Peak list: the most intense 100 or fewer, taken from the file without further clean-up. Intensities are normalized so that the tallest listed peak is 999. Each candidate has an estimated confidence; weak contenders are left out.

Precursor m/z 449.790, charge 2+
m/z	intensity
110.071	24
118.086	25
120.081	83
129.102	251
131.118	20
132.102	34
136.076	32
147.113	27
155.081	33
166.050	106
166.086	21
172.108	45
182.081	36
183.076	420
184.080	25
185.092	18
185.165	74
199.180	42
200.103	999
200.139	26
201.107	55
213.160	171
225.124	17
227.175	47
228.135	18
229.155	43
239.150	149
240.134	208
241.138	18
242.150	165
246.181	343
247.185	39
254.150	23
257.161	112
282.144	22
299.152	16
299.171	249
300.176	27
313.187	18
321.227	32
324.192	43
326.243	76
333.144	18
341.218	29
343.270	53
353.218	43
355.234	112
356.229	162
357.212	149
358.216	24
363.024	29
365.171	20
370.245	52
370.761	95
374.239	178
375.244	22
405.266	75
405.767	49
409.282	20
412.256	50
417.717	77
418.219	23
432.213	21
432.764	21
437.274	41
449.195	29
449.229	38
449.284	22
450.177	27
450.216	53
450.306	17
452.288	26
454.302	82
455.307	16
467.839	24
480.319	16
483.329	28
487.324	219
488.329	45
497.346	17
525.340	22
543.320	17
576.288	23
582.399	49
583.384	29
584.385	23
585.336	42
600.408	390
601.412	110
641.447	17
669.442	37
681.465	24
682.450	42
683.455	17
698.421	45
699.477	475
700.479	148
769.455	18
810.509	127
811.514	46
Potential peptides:
1. AQVLLQKV (0.99)
Modified residues: none | Elemental formula: C41H75N11O11 | Intensity explained: 71% | Bond coverage: 6 of 7 | Protein's organism: Homo sapiens | Observed mass: 897.565 Da
Ion assignments: y1 = 118.086 | a2 = 172.108 | b2-17 = 183.076 | b2-17 M+1 = 184.080 | internal-VL-28 = 185.165 | internal-LL-28 = 199.180 | b2 = 200.103 | internal-QV-28 = 200.139 | b2 M+1 = 201.107 | internal-VL = 213.160 | internal-LL = 227.175 | internal-QV = 228.135 | y2-17 = 229.155 | internal-LQ = 242.150 | y2 = 246.181 | y2 M+1 = 247.185 | internal-QK = 257.161 | b3-17 = 282.144 | b3 = 299.171 | b3 M+1 = 300.176 | internal-VLL = 326.243 | internal-QVL = 341.218 | internal-LLQ = 355.234 | y3-18 = 356.229 | y3-17 = 357.212 | y3-17 M+1 = 358.216 | internal-LQK = 370.245 | y3 = 374.239 | y3 M+1 = 375.244 | b4 = 412.256 | internal-QVLL = 454.302 | internal-QVLL M+1 = 455.307 | internal-LLQK = 483.329 | y4 = 487.324 | y4 M+1 = 488.329 | a5 = 497.346 | b5 = 525.340 | y5-17 = 583.384 | y5-17 M+1 = 584.385 | y5 = 600.408 | y5 M+1 = 601.412 | y6-17 = 682.450 | y6-17 M+1 = 683.455 | y6 = 699.477 | y6 M+1 = 700.479 | y7-17 = 810.509 | y7-17 M+1 = 811.514

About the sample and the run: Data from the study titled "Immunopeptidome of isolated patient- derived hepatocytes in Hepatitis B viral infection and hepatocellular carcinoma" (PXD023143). Species sampled: Homo sapiens. Conditions of this sample: extract: HLA-I bound peptides (immunoprecipitation). No protease was used to prepare these peptides. The spectra come from Orbitrap Fusion Lumos, and fragmentation was by HCD.